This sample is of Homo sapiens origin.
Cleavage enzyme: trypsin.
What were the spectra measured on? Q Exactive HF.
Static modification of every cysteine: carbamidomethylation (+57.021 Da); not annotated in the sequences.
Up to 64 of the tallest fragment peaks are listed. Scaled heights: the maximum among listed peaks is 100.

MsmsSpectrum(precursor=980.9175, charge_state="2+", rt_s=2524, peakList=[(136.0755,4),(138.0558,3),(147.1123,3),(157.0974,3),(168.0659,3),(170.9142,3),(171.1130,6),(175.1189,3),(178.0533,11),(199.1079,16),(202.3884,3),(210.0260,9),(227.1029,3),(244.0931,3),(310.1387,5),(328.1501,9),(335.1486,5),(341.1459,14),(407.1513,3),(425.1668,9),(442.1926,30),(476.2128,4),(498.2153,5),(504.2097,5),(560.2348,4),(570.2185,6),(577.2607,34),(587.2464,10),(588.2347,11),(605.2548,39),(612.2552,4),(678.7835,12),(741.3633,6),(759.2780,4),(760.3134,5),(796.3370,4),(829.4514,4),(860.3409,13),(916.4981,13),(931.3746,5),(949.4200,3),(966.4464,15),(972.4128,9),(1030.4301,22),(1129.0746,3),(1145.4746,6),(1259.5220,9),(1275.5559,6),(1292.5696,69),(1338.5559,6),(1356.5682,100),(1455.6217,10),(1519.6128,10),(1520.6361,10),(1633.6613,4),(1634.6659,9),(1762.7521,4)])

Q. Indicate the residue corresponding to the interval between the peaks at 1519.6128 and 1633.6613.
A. The separation is 114.0485, consistent with asparagine (N) at residue mass 114.0429.

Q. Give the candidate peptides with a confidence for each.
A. TPENYPNDGLTM[+15.9949]NYCR, probability 90%

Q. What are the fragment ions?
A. 136.0755 immonium Y | 171.1130 a2 | 175.1189 y1 | 199.1079 b2 | 227.1029 int. PE | 244.0931 int. EN | 310.1387 b3-H2O | 328.1501 b3 | 335.1486 y2 | 341.1459 int. PEN | 425.1668 b4-NH3 | 442.1926 b4 | 476.2128 int. LTM[+15.9949]N | 498.2153 y3 | 504.2097 int. PENY | 577.2607 a5 | 587.2464 b5-H2O | 588.2347 b5-NH3 | 605.2548 b5 | 612.2552 y4 | 678.7835 y11(2+) | 759.2780 y5 | 760.3134 y12(2+) | 796.3370 y6-CH4SO | 860.3409 y6 | 931.3746 b8 | 966.4464 y8-CH4SO | 972.4128 p-NH3(2+) | 1030.4301 y8 | 1145.4746 y9 | 1259.5220 y10 | 1292.5696 y11-CH4SO | 1338.5559 y11-H2O | 1356.5682 y11 | 1455.6217 y12-CH4SO | 1519.6128 y12 | 1633.6613 y13 | 1634.6659 y13 13C

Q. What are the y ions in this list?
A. y1, y2, y3, y4, y5, y6, y8, y9, y10, y11, y12 and y13.

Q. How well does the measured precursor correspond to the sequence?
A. The error is +5.8 ppm, given a calculated m/z of 980.9118.